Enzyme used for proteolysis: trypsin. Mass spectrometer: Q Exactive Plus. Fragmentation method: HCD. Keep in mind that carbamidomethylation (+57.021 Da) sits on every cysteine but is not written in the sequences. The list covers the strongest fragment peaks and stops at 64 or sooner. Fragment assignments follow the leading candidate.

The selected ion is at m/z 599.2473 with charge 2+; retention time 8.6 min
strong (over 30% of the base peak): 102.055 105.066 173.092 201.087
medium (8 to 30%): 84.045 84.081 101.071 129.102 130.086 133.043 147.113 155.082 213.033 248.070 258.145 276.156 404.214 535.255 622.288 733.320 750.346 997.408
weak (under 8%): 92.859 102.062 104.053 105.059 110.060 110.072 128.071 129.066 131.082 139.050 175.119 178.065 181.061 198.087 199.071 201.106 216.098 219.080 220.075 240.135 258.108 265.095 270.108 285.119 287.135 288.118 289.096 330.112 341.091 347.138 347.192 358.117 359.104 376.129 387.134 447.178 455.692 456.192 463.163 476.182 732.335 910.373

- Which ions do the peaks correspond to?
  147.113 -> y1 +K | 276.156 -> y2 +E | 347.192 -> y3 +A | 404.214 -> y4 +G | 535.255 -> y5 +M | 622.288 -> y6 +S | 750.346 -> y7 +Q | 910.373 -> y8 +C | 455.692 -> y8++ | 997.408 -> y9 +S | 201.087 -> b2 +AE | 288.118 -> b3 +S | 129.102 -> y1-H2O | 130.086 -> y1-NH3 | 258.145 -> y2-H2O | 732.335 -> y7-H2O | 733.320 -> y7-NH3 | 447.178 -> y8-NH3++ | 270.108 -> b3-H2O | 173.092 -> a2 | 129.066 -> GA internal | 198.087 -> QS-H2O internal | 216.098 -> QS internal | 219.080 -> SM internal | 220.075 -> SC-CO internal | 248.070 -> SC internal | 258.108 -> GAE internal | 289.096 -> CQ internal | 347.138 -> QSM internal | 358.117 -> SCQ-H2O internal | 376.129 -> SCQ internal | 463.163 -> SCQS internal | 84.045 -> imm(E-H2O) | 84.081 -> imm(K-NH3) | 101.071 -> imm(Q) | 102.055 -> imm(E) | 104.053 -> imm(M) | 133.043 -> imm(C(cam)) | 456.192 -> y8++ isotope

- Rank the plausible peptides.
    AESCQSMGAEK: 99%

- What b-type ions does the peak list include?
  b2 and b3.